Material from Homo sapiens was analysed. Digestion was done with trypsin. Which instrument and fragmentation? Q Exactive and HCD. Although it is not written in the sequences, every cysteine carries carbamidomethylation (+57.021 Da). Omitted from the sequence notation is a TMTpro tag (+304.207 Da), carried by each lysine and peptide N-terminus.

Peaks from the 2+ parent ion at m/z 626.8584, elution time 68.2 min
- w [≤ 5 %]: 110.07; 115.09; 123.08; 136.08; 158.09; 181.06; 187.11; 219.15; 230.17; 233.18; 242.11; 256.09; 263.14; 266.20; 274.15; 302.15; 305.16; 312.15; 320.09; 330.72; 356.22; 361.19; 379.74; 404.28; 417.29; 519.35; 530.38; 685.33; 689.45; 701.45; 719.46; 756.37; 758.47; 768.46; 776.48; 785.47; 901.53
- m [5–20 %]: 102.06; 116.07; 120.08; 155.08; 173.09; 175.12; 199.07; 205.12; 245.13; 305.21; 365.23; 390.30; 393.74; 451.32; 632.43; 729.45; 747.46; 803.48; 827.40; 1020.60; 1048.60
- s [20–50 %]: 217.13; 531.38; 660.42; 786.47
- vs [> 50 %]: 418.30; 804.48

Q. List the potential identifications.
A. ILESGPFVS
Confidence: near certain

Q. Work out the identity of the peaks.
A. 205.12 [y2 +VS], 418.30 [b1 +I], 531.38 [b2 +L], 660.42 [b3 +E], 747.46 [b4 +S], 804.48 [b5 +G], 901.53 [b6 +P], 1048.60 [b7 +F], 187.11 [y2-H2O], 729.45 [b4-H2O], 786.47 [b5-H2O], 390.30 [a1], 632.43 [a3], 719.46 [a4], 776.48 [a5], 1020.60 [a7], 155.08 [internal GP], 217.13 [internal PF-CO], 242.11 [internal SGP], 245.13 [internal PF], 302.15 [internal GPF], 102.06 [imm E], 120.08 [imm F], 305.21 [tag ion]

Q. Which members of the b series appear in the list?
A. b1, b2, b3, b4, b5, b6 and b7.

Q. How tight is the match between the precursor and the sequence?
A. m/z calculated: 626.8590. Resulting error: -1.0 ppm.

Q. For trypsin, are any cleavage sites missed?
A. No site was missed.

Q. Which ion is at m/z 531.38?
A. The peak at m/z 531.38 is the ion b2, which here means the first 2 residues (IL), charge 1+.